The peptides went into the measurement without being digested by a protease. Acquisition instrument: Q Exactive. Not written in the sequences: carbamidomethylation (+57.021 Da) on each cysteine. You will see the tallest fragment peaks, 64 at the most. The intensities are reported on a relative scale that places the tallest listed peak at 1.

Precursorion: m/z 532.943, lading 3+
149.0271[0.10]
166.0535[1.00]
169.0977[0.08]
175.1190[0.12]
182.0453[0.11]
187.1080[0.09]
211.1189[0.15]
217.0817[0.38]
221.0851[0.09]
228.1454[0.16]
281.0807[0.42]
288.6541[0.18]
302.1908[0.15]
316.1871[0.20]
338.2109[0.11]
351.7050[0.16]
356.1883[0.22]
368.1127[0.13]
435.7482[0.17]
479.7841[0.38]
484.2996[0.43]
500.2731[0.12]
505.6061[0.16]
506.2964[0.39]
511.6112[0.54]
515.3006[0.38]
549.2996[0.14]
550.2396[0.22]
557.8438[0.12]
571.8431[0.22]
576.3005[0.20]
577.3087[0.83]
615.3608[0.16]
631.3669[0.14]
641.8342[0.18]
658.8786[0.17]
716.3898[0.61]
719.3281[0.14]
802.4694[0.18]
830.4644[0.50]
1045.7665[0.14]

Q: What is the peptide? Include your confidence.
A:
1. ARQKFAGAKAISSDM[+15.9949] [secure, 99%]

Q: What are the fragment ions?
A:
- y1, 166.0535
- y2, 281.0807
- y3, 368.1127
- b2, 228.1454
- b4, 484.2996
- b5, 631.3669
- b5^2, 316.1871
- b6^2, 351.7050
- b8, 830.4644
- b9^2, 479.7841
- b10^2, 515.3006
- b11^2, 571.8431
- b12^2, 615.3608
- b13^2, 658.8786
- b14^2, 716.3898
- y2-CH4SO, 217.0817
- b2-NH3, 211.1189
- b10-H2O^2, 506.2964
- a8, 802.4694
- prec-CH4SO^3, 511.6112

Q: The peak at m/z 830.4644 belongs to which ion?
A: The peak at m/z 830.4644 comes from b8, that is, the first 8 residues (ARQKFAGA), charge 1+.

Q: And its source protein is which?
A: ADP-ribosylation factor GTPase-activating protein 2 (Arfgap2, Q99K28, Mus musculus), residues 420 to 434.